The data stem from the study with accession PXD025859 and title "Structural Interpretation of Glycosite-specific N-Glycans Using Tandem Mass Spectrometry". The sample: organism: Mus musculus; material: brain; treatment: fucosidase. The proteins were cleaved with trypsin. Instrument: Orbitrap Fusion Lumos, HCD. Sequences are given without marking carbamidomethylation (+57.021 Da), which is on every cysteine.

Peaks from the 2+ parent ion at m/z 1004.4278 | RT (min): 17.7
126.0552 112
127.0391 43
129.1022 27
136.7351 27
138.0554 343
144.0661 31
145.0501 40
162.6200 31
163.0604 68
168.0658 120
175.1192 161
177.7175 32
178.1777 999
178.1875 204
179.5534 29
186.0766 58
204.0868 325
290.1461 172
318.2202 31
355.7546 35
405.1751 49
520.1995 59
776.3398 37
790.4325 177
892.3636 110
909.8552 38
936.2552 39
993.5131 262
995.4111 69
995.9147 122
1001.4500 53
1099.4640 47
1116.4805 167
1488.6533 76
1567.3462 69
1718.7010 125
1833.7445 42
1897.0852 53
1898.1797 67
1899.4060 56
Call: RKEEEEAEDKEDDDDR (90%)
PTMs: none; Monoisotopic mass: 2006.8301 Da; Precursor mass error: +5.4 ppm; Intensity explained: 27%; Bond coverage: 6 of 15; Observed mass: 2006.841 Da
Fragment ions:
y1	175.1192
y2	290.1461
y3	405.1751
y4	520.1995
y7	892.3636
prec-18^2	995.4111
prec-17^2	995.9147
b8	1001.4500
b9-17	1099.4640
b9	1116.4805
b12	1488.6533
b14	1718.7010
b15	1833.7445